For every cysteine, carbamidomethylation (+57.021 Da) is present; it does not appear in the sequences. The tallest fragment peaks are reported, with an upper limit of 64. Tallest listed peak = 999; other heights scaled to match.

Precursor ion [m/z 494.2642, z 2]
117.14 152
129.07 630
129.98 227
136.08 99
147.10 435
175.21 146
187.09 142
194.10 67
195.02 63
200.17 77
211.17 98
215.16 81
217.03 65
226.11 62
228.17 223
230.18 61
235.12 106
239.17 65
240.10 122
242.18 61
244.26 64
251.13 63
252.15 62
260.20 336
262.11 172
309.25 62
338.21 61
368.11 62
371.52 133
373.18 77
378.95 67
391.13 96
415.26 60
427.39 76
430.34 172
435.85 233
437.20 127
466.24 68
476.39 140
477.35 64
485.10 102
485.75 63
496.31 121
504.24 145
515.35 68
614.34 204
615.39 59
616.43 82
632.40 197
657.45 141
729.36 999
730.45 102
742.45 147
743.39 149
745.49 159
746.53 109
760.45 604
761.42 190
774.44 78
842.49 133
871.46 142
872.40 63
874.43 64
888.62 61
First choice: VQQQLESR
P(correct): 99%
Theoretical neutral mass: 986.5145 Da
Explained intensity: 31%
Neutral mass: 986.514 Da
Order taken from the database: none
Fragment assignments: y1 at 175.21, y2 at 262.11, y3 at 391.13, y4 at 504.24, y5 at 632.40, y6 at 760.45, y7 at 888.62, b2 at 228.17, y3-H2O at 373.18, y5-H2O at 614.34, y6-H2O at 742.45, y6-NH3 at 743.39, y7-NH3 at 871.46, b2-NH3 at 211.17, b3-H2O at 338.21, b4-H2O at 466.24, a2 at 200.17, y6 13C at 761.42, y7-NH3 13C at 872.40

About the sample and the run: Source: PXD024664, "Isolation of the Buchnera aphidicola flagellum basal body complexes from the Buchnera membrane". Sample species: Buchnera aphidicola str. APS (Acyrthosiphon pisum). The sample: strain: APS (symbiont of Acyrthosiphon pisum); material: Buchnera cells isolated from pea aphids; host: Acyrthosiphon pisum line LSR1, 4th instar. Protein digestion was performed with trypsin. MS used: Orbitrap Fusion. MS2 resolution: low (0.5 m/z tolerance).